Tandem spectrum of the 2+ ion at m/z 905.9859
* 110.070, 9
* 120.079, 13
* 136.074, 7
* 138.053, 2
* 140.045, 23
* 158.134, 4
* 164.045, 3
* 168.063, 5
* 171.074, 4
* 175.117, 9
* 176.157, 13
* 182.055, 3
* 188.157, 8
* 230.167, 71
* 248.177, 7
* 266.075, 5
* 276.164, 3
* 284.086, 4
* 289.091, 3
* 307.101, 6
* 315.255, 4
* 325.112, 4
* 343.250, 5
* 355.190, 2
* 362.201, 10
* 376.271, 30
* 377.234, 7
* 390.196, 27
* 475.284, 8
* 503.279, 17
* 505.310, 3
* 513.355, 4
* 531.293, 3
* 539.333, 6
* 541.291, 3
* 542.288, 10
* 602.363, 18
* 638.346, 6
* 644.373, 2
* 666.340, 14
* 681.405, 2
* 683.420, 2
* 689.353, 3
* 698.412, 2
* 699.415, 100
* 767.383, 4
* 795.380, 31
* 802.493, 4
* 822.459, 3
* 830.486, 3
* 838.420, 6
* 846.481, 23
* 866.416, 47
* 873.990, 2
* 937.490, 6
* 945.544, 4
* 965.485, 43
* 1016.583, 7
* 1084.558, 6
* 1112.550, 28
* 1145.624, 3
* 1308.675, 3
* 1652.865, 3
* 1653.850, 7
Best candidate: [TMT6plex]-C[Carbamidomethyl]LYEAVFPPEK[TMT6plex] (high)
PTMs: a TMT 6/10/11-plex tag on the N-terminus, carbamidomethylation on C1 and a TMT 6/10/11-plex tag on K11
Monoisotopic mass: 1809.9741 Da
Error: -9.3 ppm
Matched intensity: 74%
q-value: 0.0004
Precursor neutral mass: 1809.957 Da
Matched peaks:
* 110.070, 9 "none"
* 120.079, 13 "imm. F"
* 136.074, 7 "imm. Y"
* 138.053, 2 "none"
* 140.045, 23 "none"
* 158.134, 4 "none"
* 164.045, 3 "none"
* 168.063, 5 "none"
* 171.074, 4 "none"
* 175.117, 9 "none"
* 176.157, 13 "none"
* 182.055, 3 "none"
* 188.157, 8 "none"
* 230.167, 71 "intact tag"
* 248.177, 7 "none"
* 266.075, 5 "none"
* 276.164, 3 "none"
* 284.086, 4 "none"
* 289.091, 3 "none"
* 307.101, 6 "none"
* 315.255, 4 "none"
* 325.112, 4 "none"
* 343.250, 5 "none"
* 355.190, 2 "none"
* 362.201, 10 "a1"
* 376.271, 30 "y1"
* 377.234, 7 "none"
* 390.196, 27 "b1"
* 475.284, 8 "a2"
* 503.279, 17 "b2"
* 505.310, 3 "y2"
* 513.355, 4 "none"
* 531.293, 3 "none"
* 539.333, 6 "none"
* 541.291, 3 "none"
* 542.288, 10 "none"
* 602.363, 18 "y3"
* 638.346, 6 "a3"
* 644.373, 2 "none"
* 666.340, 14 "b3"
* 681.405, 2 "y4-H2O"
* 683.420, 2 "none"
* 689.353, 3 "none"
* 698.412, 2 "none"
* 699.415, 100 "y4"
* 767.383, 4 "a4"
* 795.380, 31 "b4"
* 802.493, 4 "none"
* 822.459, 3 "none"
* 830.486, 3 "none"
* 838.420, 6 "a5"
* 846.481, 23 "y5"
* 866.416, 47 "b5"
* 873.990, 2 "none"
* 937.490, 6 "a6"
* 945.544, 4 "y6"
* 965.485, 43 "b6"
* 1016.583, 7 "y7"
* 1084.558, 6 "a7"
* 1112.550, 28 "b7"
* 1145.624, 3 "y8"
* 1308.675, 3 "y9"
* 1652.865, 3 "none"
* 1653.850, 7 "none"

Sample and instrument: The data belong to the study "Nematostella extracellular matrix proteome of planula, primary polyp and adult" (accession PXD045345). Sample source (organism): Nematostella vectensis. Proteolysis was carried out with trypsin. Mass spectrometer: Q Exactive.